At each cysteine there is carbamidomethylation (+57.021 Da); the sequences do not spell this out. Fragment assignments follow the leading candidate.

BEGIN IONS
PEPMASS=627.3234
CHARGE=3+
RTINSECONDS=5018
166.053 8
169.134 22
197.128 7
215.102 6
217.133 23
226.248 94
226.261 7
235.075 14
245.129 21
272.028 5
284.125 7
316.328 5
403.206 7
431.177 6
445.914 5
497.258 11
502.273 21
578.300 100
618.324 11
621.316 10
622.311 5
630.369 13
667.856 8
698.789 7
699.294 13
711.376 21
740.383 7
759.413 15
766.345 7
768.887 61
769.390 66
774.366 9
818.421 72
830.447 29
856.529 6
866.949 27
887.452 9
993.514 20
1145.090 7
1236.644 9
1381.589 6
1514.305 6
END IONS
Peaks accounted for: 403.206 -> y3 +NNR, 502.273 -> y4 +V, 630.369 -> y5 +K, 759.413 -> y6 +E, 830.447 -> y7 +A, 993.514 -> y8 +Y, 497.258 -> y8^2, 618.324 -> y10^2 +EL, 667.856 -> y11^2 +V, 711.376 -> y12^2 +S, 768.887 -> y13^2 +D, 818.421 -> y14^2 +V, 866.949 -> y15^2 +P, 578.300 -> y15^3, 245.129 -> b2 +FP, 774.366 -> b7, 887.452 -> b8 +L, 217.133 -> a2, 621.316 -> precursor-H2O^3, 169.134 -> internal PV-CO, 197.128 -> internal PV, 215.102 -> internal VD, 431.177 -> internal DSVE, 769.390 -> y13^2 13C
Top candidate: FPVDSVELYAEKVNNR (0.99)
Molecular formula: C84H130N22O27
Calculated mass: 1878.9476 Da
Error: +0.4 ppm
Residues whose order the peaks leave open: N14-R16

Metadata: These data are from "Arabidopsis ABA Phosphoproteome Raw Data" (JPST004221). The biological source of the sample is Arabidopsis thaliana. Experimental condition: strain: Col-0; genotype: wild type; material: root; treatment: abscisic acid (ABA); dose: 50 µM; time: 0 min; extract: phosphopeptide enrichment (HAMMOC). The digestion used trypsin. Tandem mass spectra were obtained on Q Exactive by means of HCD fragmentation.